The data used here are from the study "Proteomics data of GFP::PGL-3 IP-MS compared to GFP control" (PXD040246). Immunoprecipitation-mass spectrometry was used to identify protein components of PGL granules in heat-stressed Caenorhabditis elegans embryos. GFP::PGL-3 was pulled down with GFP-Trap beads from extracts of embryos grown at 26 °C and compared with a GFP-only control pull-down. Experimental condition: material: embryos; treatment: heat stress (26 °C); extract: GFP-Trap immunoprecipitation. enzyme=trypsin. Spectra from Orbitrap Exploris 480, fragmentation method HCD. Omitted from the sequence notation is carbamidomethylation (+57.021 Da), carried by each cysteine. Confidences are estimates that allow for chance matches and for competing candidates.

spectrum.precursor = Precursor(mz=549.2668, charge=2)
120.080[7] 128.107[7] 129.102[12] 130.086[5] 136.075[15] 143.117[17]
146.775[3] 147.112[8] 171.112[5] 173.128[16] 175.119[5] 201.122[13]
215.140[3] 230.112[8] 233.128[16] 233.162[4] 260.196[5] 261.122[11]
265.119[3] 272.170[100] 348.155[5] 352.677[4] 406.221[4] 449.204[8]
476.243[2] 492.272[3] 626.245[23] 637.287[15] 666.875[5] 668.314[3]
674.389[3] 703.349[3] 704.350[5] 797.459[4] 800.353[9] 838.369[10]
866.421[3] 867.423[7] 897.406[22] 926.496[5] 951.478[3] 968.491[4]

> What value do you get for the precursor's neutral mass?
1096.519 Da, from (m/z − 1.00728) × 2.

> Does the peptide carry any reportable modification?
No reportable modification.

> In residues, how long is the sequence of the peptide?
The peptide has 9 residues.

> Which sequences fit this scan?
VTPYSYDPR (0.99)

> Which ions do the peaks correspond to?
{"272.170": "y2", "626.245": "PYSYD internal", "897.406": "y7", "173.128": "a2", "233.128": "PY-CO internal", "136.075": "imm Y", "637.287": "y5", "201.122": "b2", "261.122": "PY internal", "800.353": "y6", "449.204": "y7++", "175.119": "y1", "348.155": "PYS internal"}

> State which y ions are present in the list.
y1, y2, y5, y6 and y7.

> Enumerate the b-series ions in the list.
b2.

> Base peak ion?
What appears at m/z 272.170 is y2, namely the last 2 residues (PR), charge 1+.